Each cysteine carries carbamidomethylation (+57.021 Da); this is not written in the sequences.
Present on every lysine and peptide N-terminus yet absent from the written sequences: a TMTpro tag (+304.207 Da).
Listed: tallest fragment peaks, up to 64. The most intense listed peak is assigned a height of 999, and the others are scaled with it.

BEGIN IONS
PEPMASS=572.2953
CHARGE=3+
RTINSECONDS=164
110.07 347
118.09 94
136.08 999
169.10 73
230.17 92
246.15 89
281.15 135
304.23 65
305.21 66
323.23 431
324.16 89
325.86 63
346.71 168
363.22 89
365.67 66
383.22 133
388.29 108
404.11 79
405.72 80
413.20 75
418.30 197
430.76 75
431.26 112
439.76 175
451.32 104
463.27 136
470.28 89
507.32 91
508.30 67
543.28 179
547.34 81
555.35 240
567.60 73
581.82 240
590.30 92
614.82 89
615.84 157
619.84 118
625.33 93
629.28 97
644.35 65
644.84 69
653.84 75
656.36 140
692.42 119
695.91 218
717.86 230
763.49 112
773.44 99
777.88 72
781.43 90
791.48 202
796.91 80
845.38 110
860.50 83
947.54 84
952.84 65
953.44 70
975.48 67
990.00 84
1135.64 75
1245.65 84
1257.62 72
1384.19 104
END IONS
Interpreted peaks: 118.09 (y1 +V), 281.15 (y2 +Y), 418.30 (b1 +L), 555.35 (b2 +H), 692.42 (b3 +H), 346.71 (b3^2+), 791.48 (b4 +V), 439.76 (b5^2+ +S), 717.86 (b11^2+), 860.50 (b5-H2O), 430.76 (b5-H2O^2+), 615.84 (b9-H2O^2+), 644.35 (b10-H2O^2+), 763.49 (a4), 324.16 (HVS internal), 110.07 (Imm-H), 136.08 (Imm-Y), 305.21 (whole tag), 644.84 (b10-H2O^2+ iso1)
Suggested sequence: LHHVSPADSGEYV (99%)
Modifications: only the fixed ones; Formula: C70[13C]7H116N18[15N]2O24; Calculated mass: 1713.8647 Da; Precursor mass error: -0.4 ppm; Matched intensity: 44%; Bond coverage: 7 of 12; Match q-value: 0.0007; Protein: Basement membrane-specific heparan sulfate proteoglycan core protein (HSPG2, P98160); Taxon: Homo sapiens; Neutral mass: 1713.864 Da; Order not shown by the fragments: P6-E11

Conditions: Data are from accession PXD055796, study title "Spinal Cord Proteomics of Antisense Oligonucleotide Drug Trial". The sample analysed here came from Homo sapiens. Post-mortem spinal cord tissue from C9orf72 ALS patients treated with the antisense oligonucleotide BIIB078, untreated C9orf72 ALS cases and controls was profiled by global proteomics to assess target engagement and proteome changes. Samples were TMT-multiplexed in two batches, each fractionated offline by high-pH reversed-phase chromatography. Experimental condition: run type: fraction series; material: spinal cord tissue; extract: high-pH reversed-phase peptide fraction; fraction: 58. Digestion protease: trypsin. The mass spectrometer used was Orbitrap Astral, with HCD as the fragmentation method.